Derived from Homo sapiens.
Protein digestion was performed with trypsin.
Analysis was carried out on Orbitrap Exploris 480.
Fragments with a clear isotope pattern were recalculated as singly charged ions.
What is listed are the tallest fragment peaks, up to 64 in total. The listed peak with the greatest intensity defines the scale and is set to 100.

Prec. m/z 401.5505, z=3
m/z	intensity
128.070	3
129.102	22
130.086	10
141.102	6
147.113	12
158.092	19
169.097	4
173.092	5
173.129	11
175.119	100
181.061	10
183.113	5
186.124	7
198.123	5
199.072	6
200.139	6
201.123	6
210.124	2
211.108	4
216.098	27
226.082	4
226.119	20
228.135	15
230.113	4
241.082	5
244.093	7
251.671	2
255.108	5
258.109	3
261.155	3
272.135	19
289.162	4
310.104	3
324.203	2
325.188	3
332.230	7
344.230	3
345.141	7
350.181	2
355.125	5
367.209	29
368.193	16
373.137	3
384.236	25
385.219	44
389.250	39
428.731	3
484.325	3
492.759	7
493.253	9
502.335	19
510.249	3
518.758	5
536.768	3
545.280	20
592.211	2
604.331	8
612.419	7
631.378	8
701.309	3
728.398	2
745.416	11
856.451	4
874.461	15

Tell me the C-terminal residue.
K, that is, lysine.

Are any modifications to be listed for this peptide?
Yes: carbamidomethylation on K9.

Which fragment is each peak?
y1 +K = 147.113, y2 +K(+57.02) = 332.230, y3 +G = 389.250, y4 +I = 502.335, y4^2 = 251.671, y5 +E = 631.378, y6 +N = 745.416, y7 +E = 874.461, y9^2 +SQ = 545.280, b2 +IS = 201.123, b6 = 701.309, y1-H2O = 129.102, y1-NH3 = 130.086, y4-H2O = 484.325, y6-NH3 = 728.398, y7-H2O = 856.451, y7-H2O^2 = 428.731, y8-H2O^2 = 492.759, y8-NH3^2 = 493.253, y9-NH3^2 = 536.768, b2-H2O = 183.113, a2 = 173.129, int SQE = 345.141, int ENE-H2O = 355.125, int ENE = 373.137

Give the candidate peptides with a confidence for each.
ISQENEIGK(+57.02)K - 90%

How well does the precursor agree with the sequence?
Theoretical m/z = 401.5507, thus error = -0.5 ppm.

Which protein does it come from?
Nibrin (NBN, O60934), residues 614 to 623.

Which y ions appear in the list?
y1, y2, y3, y4, y5, y6, y7 and y9.

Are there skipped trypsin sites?
Zero missed sites.